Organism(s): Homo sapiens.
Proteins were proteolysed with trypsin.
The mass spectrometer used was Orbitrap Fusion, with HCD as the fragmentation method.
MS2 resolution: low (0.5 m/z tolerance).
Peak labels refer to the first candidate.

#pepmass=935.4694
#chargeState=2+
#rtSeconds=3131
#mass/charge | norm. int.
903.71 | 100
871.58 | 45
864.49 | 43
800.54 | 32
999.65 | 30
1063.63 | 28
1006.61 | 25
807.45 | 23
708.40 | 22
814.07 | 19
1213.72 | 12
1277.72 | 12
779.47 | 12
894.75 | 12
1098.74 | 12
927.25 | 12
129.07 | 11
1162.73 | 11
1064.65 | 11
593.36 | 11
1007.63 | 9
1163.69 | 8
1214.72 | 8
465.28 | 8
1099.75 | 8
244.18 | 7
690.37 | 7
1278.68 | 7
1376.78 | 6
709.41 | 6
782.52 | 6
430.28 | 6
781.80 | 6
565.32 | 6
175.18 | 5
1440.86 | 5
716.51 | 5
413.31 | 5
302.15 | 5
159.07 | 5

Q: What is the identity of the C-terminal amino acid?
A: R = arginine.

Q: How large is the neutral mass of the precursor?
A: The calculation (m/z − 1.00728) × 2 returns 1868.924 Da.

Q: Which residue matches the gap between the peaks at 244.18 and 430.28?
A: The two peaks differ by 186.10; this matches tryptophan (W), residue mass 186.08.

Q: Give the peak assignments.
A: y1 175.18, y7 864.49, y9 1063.63, y10 1162.73, y11 1277.72, y13++ 814.07, y14++ 871.58, b2 244.18, b3 430.28, b4 593.36, b5 708.40, b6 807.45, b8 1006.61, b3-NH3 413.31, b5-H2O 690.37, a4 565.32, a6 779.47, imm(W) 159.07, b5 M+1 709.41, b8 M+1 1007.63, y9 M+1 1064.65, y10 M+1 1163.69, y11 M+1 1278.68

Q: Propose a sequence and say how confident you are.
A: KDWYDVKAPAM(ox)FNIR
Reliability: 0.99
Could also be: none found

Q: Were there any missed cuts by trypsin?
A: Number missed: 2, directly after K1 and K7.

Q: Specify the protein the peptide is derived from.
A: Small ribosomal subunit protein eS1 (RPS3A, P61247), residues 28 to 42.

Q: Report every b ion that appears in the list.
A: b2, b3, b4, b5, b6 and b8.